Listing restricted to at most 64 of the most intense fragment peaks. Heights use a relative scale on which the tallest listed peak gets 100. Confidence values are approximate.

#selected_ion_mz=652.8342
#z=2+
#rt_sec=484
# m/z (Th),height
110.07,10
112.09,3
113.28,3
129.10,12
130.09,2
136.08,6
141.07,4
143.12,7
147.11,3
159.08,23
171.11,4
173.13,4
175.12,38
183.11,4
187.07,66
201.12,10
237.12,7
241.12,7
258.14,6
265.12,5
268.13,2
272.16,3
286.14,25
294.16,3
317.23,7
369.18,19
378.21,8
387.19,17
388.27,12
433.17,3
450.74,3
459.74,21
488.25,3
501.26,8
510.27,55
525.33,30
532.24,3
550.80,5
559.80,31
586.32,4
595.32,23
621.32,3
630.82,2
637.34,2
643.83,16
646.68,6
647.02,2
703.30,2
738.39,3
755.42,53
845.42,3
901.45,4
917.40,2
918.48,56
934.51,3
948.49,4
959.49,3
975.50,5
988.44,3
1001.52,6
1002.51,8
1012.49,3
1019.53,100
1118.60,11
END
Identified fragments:
175.12 → y1 +R
317.23 → y2 +K(+14.02)
388.27 → y3 +A
525.33 → y4 +H
755.42 → y6 +TE
378.21 → y6^2
918.48 → y7 +Y
459.74 → y7^2
1019.53 → y8 +T
510.27 → y8^2
1118.60 → y9 +V
559.80 → y9^2
595.32 → y10^2 +A
187.07 → b2 +DA
286.14 → b3 +V
387.19 → b4 +T
917.40 → b8
988.44 → b9 +A
637.34 → y5-NH3
738.39 → y6-NH3
901.45 → y7-NH3
450.74 → y7-H2O^2
1001.52 → y8-H2O
1002.51 → y8-NH3
501.26 → y8-H2O^2
550.80 → y9-H2O^2
586.32 → y10-H2O^2
268.13 → b3-H2O
369.18 → b4-H2O
532.24 → b5-H2O
159.08 → a2
258.14 → a3
643.83 → prec-H2O^2
143.12 → internal-AV-CO
171.11 → internal-AV
173.13 → internal-VT-CO
183.11 → internal-VT-H2O
201.12 → internal-VT
237.12 → internal-TY-CO
265.12 → internal-TY
272.16 → internal-AVT
110.07 → immonium H
112.09 → immonium R-NH3
136.08 → immonium Y
Likeliest peptide: DAVTYTEHAK(+14.02)R, probability 90%
Modified residues: methylation on K10
Mass error: +1.4 ppm
Bond coverage: 9 of 10
Protein match: Histone H4 (H4C1, P62805)
Neutral mass: 1303.654 Da

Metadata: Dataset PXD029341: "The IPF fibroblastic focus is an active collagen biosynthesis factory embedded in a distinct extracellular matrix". Sample from Homo sapiens. The sample: material: lung tissue, laser capture microdissected; clinical group: non-fibrotic control. Digested with trypsin. Instrument: Q Exactive HF (fragmentation by HCD).